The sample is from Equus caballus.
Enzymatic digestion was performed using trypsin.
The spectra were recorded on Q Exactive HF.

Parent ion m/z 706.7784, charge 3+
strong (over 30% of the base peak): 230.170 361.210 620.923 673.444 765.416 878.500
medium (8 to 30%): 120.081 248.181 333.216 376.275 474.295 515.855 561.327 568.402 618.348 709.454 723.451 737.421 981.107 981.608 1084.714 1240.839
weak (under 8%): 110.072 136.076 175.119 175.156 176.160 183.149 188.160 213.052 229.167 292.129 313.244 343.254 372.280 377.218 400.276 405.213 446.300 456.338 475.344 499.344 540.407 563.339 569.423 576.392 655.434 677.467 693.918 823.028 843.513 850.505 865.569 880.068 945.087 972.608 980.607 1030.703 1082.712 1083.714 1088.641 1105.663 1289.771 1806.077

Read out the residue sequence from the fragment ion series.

Neutral mass 2117.313 Da (precursor m/z 706.7784, 3+).

y ladder, starting at 19.018 for water plus a proton, read from the C-terminus:
y1 376.275: +357.257 = K(+229.16)
y2 475.344: +99.069 = V
y3 576.392: +101.048 = T
y4 673.444: +97.052 = P
y5 1030.703: +357.259 = K(+229.16)
y7 1240.839: +210.136 = a mass that would fit L/I + P
The gap from the last y ion to the whole peptide (MH+) is 877.48, which corresponds to a gap, left open

Stepping through the b ions from the N-terminus, beginning from a proton (1.007):
b1 361.210: +360.203 = M with the terminal +229.16
b2 474.295: +113.085 = L/I
b3 561.327: +87.032 = S
b4 618.348: +57.021 = G
b5 765.416: +147.068 = F
b6 878.500: +113.084 = L/I
b8 1088.641: +210.141 = a mass that would fit L/I + P

From these steps alone: [TMT6plex]-MLSGFL{210.141}K[TMT6plex]PTVK[TMT6plex]. I and L are not distinguished.

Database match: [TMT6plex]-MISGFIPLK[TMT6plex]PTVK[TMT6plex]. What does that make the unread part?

Gap 210.141 -> PL (210.137)
Total: 2117.325 Da calculated, 2117.313 Da from the precursor.

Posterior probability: 0.99
Explained peaks: {"cleaved tag": 230.170, "y4": 673.444, "b5": 765.416, "b6": 878.500, "y7^2": 620.923, "b1": 361.210, "y1": 376.275, "b9^2": 723.451, "b2": 474.295, "y7": 1240.839, "b4": 618.348, "a5": 737.421, "internal PLK[TMT6plex]": 568.402, "a1": 333.216, "immonium F": 120.081, "y5^2": 515.855, "b3": 561.327, "y3": 576.392, "y2": 475.344, "a6": 850.505, "y5": 1030.703, "a2": 446.300, "y11^2": 823.028, "internal SGF": 292.129, "y8^2": 677.467, "b8": 1088.641, "y4-18": 655.434, "internal ISGF": 405.213, "internal PLK[TMT6plex]PTV": 865.569}